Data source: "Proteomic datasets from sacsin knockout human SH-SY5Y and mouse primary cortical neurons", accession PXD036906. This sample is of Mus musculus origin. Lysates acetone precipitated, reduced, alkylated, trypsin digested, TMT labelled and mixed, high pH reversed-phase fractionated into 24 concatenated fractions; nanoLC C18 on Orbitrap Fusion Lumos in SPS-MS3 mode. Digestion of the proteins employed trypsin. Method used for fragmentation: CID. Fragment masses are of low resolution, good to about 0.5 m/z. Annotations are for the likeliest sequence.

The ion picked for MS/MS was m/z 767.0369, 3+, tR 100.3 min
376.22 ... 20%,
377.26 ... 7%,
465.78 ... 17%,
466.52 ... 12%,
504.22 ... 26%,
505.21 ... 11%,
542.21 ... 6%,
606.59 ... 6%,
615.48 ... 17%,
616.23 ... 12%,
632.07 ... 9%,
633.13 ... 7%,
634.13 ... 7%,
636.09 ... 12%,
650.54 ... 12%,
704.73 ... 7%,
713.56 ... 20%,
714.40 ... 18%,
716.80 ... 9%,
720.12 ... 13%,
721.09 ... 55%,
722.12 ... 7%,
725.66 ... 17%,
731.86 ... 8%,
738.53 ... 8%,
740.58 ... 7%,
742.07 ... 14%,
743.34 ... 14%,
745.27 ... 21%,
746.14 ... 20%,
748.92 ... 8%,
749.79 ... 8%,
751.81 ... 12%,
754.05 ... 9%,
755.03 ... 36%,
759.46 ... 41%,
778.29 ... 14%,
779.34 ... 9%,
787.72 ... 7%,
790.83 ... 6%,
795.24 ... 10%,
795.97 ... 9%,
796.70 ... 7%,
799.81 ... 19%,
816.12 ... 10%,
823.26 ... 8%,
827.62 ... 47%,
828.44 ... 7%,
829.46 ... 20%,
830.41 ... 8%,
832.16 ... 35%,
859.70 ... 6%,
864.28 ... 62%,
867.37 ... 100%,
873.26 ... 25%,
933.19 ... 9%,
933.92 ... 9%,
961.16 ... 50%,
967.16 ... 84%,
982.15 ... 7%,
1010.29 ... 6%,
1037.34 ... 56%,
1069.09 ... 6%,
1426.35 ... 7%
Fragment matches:
y6+: 636.09
b10-H2O++: 650.54
y12-H2O++: 704.73
b11-H2O++: 743.34
b5+: 745.27
y7-H2O+ or y13++: 778.29
b12++: 832.16
Candidate peptides:
- (+229.16)-SNSNIQPIFSWC(+57.02)GSTESR: 90%
Formula: C95[13C]4H152N27[15N]O33S
Calculated monoisotopic mass: 2298.0902 Da
Error: -0.6 ppm
Intensity explained: 10%
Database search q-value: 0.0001
Protein: Protein O-glucosyltransferase 2 (Poglut2, Q9JHP7)
Residues: 246-263
Species: Mus musculus
Order taken from the database: S1-I5, Q6-C12, G13-R18